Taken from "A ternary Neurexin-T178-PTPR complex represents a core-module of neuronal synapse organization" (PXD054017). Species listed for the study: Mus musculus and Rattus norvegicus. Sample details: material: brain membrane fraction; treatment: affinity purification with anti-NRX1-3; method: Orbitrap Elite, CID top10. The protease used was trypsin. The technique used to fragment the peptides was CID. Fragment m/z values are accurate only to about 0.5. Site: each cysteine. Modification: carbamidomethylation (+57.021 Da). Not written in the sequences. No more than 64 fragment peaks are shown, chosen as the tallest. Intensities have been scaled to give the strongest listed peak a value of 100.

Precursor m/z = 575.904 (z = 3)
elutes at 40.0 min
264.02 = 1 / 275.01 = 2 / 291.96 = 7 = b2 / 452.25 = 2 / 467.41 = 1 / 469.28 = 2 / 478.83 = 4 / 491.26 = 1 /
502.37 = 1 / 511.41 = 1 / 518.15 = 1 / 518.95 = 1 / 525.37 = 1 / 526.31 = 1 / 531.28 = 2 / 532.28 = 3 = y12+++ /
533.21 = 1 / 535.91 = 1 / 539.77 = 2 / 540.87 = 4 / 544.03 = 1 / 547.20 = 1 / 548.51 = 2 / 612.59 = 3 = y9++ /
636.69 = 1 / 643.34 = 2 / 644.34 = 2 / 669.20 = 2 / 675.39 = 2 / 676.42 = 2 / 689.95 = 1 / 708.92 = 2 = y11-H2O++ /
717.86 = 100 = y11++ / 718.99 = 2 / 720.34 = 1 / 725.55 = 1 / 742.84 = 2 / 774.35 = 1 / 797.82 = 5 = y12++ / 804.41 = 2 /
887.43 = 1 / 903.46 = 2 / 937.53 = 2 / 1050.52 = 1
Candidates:
* MCPLYSQMCHQDR	0.99
Formula: C69H108N22O22S4; Calculated mass: 1724.6891 Da; Share of listed intensity explained: 66%; Backbone bonds with an ion: 3 of 12; Stretches of unproven order: P3-L4, Y5-R13